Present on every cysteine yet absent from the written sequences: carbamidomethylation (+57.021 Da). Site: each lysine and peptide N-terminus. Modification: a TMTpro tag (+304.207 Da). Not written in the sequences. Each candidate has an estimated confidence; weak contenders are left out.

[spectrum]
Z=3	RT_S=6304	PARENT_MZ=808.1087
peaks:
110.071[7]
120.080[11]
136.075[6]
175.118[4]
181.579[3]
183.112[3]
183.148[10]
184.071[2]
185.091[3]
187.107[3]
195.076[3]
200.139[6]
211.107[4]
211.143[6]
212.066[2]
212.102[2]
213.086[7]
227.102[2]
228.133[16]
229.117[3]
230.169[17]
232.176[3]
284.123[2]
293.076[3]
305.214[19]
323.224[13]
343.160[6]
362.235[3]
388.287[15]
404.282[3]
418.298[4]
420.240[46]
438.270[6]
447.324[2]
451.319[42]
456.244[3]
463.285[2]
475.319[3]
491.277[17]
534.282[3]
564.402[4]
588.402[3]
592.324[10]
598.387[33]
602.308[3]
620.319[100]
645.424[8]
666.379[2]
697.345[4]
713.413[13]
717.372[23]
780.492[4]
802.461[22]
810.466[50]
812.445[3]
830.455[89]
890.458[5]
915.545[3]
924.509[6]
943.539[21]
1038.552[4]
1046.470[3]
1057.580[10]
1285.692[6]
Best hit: N[Deamidated]AEPLINLDVNNPDFK
Estimated confidence: near certain
Not ruled out: none in contention
Chemical formula: C96[13C]14H174N22[15N]4O34
Monoisotopic mass: 2421.3037 Da
Precursor error: +0.2 ppm
Intensity explained: 81%
Bonds covered: 14 of 15
Protein match: RNA transcription, translation and transport factor protein (RTRAF, Q9CQE8)
What each peak is: 120.080 imm. F, 183.148 internal PL-CO, 185.091 internal PD-CO, 200.139 internal IN-CO, 211.143 internal PL, 212.102 internal NP, 213.086 internal PD, 227.102 internal EP, 228.133 internal IN, 229.117 internal LD, 305.214 cleaved tag, 343.160 internal NLD, 420.240 b1+, 438.270 internal PLIN, 451.319 y1+, 456.244 internal INLD, 463.285 a2+, 491.277 b2+, 592.324 a3+, 598.387 y2+, 602.308 b3-H2O+, 620.319 b3+, 666.379 internal PLINLD, 713.413 y3+, 717.372 b4+, 802.461 a5+, 810.466 y4+, 812.445 b5-H2O+, 830.455 b5+, 915.545 a6+, 924.509 y5+, 943.539 b6+, 1038.552 y6+, 1057.580 b7+, 1285.692 b9+

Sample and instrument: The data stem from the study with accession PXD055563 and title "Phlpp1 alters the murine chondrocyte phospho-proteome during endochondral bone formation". This one is from Mus musculus. Sample conditions: material: chondrocytes; extract: total protein (unenriched); fraction: 10. Digested with trypsin. Instrument for these spectra: Orbitrap Fusion Lumos.